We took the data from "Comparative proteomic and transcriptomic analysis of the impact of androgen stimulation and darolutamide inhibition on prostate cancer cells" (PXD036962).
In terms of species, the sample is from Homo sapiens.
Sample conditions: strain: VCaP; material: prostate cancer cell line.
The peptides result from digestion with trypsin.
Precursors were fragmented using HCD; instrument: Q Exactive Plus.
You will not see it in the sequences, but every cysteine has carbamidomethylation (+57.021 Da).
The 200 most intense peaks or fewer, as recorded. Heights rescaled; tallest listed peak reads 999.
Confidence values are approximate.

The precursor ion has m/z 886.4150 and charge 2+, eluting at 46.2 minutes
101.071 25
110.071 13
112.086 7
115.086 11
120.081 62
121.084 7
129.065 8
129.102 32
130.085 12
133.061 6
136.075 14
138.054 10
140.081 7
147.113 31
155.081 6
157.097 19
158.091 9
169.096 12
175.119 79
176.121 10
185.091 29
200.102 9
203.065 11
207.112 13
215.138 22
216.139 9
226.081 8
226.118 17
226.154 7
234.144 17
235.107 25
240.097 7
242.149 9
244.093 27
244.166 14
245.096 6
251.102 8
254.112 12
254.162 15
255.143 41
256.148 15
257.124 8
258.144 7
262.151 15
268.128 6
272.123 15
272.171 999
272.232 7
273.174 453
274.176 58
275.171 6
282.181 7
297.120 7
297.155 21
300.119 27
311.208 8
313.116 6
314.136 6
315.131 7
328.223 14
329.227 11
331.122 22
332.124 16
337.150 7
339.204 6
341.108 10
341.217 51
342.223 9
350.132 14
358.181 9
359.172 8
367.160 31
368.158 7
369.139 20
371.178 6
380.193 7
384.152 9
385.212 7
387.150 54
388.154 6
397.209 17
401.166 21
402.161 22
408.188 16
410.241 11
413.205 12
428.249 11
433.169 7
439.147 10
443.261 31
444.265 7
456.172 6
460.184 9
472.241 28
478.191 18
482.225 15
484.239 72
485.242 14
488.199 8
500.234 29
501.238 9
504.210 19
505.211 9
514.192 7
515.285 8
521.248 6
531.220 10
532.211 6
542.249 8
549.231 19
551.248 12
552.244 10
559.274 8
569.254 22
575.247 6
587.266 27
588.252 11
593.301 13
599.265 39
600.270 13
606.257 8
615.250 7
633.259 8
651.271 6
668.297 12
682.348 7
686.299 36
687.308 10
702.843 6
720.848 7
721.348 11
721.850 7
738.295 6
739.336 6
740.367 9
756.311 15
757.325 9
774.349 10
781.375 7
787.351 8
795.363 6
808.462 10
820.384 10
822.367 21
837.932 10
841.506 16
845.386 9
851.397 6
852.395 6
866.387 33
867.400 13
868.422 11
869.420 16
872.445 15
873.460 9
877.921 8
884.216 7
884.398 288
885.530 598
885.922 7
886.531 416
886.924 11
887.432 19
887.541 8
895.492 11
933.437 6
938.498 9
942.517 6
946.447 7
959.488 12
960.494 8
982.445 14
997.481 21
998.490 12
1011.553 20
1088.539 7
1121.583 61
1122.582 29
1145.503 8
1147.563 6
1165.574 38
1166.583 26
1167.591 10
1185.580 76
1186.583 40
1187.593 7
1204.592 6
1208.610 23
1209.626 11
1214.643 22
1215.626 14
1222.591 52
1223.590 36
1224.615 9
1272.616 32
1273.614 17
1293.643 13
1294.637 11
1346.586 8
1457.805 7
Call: SPSDLSPESPM(ox)LSSPPK
Estimated probability: 0.90
Modifications: oxidation on M11
Formula: C75H122N18O29S
Calculated mass: 1770.8346 Da
Matched intensity: 14%
Cleavages seen: 13 of 16
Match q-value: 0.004
Source protein: Stathmin-3 (STMN3, Q9NZ72)
Location: 60-76
Species: Homo sapiens
Precursor neutral mass: 1770.815 Da
Residues whose order the peaks leave open: S1-P2, P10-L12
Peak labels: 1185.580 [y11]; 1121.583 [y11-CH4SO]; 387.150 [b4]; 341.217 [y3]; 1186.583 [y11 iso1]; 1272.616 [y12]; 129.102 [y1-H2O]; 147.113 [y1]; 185.091 [b2]; 1122.582 [y11-CH4SO iso1]; 500.234 [b5]; 472.241 [a5]; 587.266 [b6]; 1208.610 [y12-CH4SO]; 569.254 [b6-H2O]; 369.139 [b4-H2O]; 157.097 [a2]; 1273.614 [y12 iso1]; 482.225 [b5-H2O]; 272.123 [b3]; 872.445 [y8]; 244.166 [y2]; 959.488 [y9]; 254.112 [b3-H2O]; 130.085 [y1-NH3]; 410.241 [y4-H2O]; 895.492 [y9-CH4SO]; 428.249 [y4]; 342.223 [y3 iso1]; 501.238 [b5 iso1]; 960.494 [y9 iso1]; 559.274 [a6]; 515.285 [y5]; 1088.539 [y10]; 226.154 [y2-H2O]; 1187.593 [y11 iso2]; 388.154 [b4 iso1]